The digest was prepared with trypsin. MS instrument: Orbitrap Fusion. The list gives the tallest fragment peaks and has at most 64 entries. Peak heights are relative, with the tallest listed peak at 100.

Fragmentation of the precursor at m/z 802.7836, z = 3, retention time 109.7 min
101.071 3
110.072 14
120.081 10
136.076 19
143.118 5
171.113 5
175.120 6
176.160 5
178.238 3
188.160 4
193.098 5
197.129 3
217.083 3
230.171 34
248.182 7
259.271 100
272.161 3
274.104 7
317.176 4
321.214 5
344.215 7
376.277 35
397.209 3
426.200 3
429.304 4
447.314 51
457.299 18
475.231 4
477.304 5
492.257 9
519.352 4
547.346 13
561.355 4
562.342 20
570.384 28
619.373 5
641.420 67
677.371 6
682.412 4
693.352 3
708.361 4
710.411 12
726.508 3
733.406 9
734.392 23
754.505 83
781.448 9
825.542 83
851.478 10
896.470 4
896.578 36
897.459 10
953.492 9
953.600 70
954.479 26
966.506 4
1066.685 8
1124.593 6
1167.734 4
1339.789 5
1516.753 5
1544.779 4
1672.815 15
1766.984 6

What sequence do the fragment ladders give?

The neutral mass is 2405.329 Da for the 3+ precursor at m/z 802.7836.

From the C-terminus, the y series, with water plus one proton (19.018) as its origin:
y1 376.277: +357.259 = K(+229.16)
y2 447.314: +71.037 = A
y3 562.342: +115.028 = maybe D
y4 677.371: +115.029 = D
y5 734.392: +57.021 = G
y6 897.459: +163.067 = Y
y7 954.479: +57.020 = G
y9 1124.593: +170.114 = a gap consistent with A + V, or G + L/I
Difference between MH+ and the last y ion: 1281.74 = an open gap

The b series is read from the N-terminus and starts from a proton (1.007):
b1 344.215: +343.208 = N with the terminal +229.16
b2 457.299: +113.084 = L/I
b3 570.384: +113.085 = L/I
b4 641.420: +71.036 = A
b5 754.505: +113.085 = L/I
b6 825.542: +71.037 = A
b7 896.578: +71.036 = A
b8 953.600: +57.022 = G
b9 1066.685: +113.085 = L/I
b10 1167.734: +101.049 = T
b12 1339.789: +172.055 = a gap consistent with D + G

Across the two ladders, b 1167.734 to the complement of y 1124.593: 115.02 = D
Across the two ladders, b 1339.789 to the complement of y 1124.593: 57.04 = G
Across the two ladders, b 1339.789 to the complement of y 954.479: 113.08 = L/I

That gives [+229.1629]-NLLALAAGLTDGLGYGD(115.028 Da)AK[+229.1629]; these steps do not settle the rest. Each L may be isoleucine.

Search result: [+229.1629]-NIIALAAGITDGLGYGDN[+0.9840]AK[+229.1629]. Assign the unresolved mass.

The gap of 115.028 is N[+0.9840], calculated 115.027.
The whole peptide comes to 2405.321 Da, against 2405.329 measured.

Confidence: 0.99
Fragment ions:
- Y immonium, 136.076
- GI-28 internal, 143.118
- GI internal, 171.113
- TD internal, 217.083
- intact tag, 230.171
- GIT internal, 272.161
- TDG internal, 274.104
- b1, 344.215
- y1, 376.277
- a2, 429.304
- y2, 447.314
- b2, 457.299
- y3, 562.342
- b3, 570.384
- b4, 641.420
- y4, 677.371
- a5, 726.508
- y5, 734.392
- b5, 754.505
- b6, 825.542
- b7, 896.578
- y6, 897.459
- b8, 953.600
- y7, 954.479
- b9, 1066.685
- y9, 1124.593
- b10, 1167.734
- b12, 1339.789